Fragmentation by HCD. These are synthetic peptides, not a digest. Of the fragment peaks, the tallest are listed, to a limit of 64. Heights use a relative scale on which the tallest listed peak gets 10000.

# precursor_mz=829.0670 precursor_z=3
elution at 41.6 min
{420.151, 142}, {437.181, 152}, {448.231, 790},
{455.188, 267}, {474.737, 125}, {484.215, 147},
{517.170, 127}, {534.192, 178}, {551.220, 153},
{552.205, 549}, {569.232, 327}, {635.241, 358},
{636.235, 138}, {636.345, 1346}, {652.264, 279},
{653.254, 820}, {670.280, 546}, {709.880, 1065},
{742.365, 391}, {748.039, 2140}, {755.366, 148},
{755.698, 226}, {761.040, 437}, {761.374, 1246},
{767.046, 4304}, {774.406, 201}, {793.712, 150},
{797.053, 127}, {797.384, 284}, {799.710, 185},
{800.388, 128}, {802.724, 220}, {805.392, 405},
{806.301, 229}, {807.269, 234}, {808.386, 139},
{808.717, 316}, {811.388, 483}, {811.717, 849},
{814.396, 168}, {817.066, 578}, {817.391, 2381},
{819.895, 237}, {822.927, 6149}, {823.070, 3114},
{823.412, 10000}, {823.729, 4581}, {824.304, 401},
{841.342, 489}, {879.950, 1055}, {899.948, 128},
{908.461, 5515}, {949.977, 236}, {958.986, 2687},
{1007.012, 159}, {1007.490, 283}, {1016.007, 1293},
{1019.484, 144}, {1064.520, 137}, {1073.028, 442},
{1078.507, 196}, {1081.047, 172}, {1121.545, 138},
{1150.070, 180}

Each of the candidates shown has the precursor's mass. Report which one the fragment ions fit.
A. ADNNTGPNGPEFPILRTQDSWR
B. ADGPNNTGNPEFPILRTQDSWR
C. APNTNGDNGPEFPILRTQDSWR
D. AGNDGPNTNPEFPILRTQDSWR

Final answer: B, ADGPNNTGNPEFPILRTQDSWR.

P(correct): 0.99
Peak labels: y13++ at 822.927; y15++ at 908.461; y20+++ at 767.046; parent-H2O+++ at 823.070; y16++ at 958.986; y19+++ at 748.039; y10++ at 636.345; y17++ at 1016.007; y11++ at 709.880; y14++ at 879.950; b7-NH3 at 653.254; y3 at 448.231; b6-NH3 at 552.205; b7 at 670.280; b9 at 841.342; y18++ at 1073.028; y21+++ at 805.392; b6 at 569.232; y17-NH3++ at 1007.490; b7-H2O at 652.264; b5 at 455.188; y16-H2O++ at 949.977; y12++ at 774.406; y20++ at 1150.070; y17-H2O++ at 1007.012; b6-H2O at 551.220; b5-H2O at 437.181; int. PNNTG at 484.215; b19++ at 1019.484; y19++ at 1121.545; y18-NH3++ at 1064.520; y15-NH3++ at 899.948; y7++ at 474.737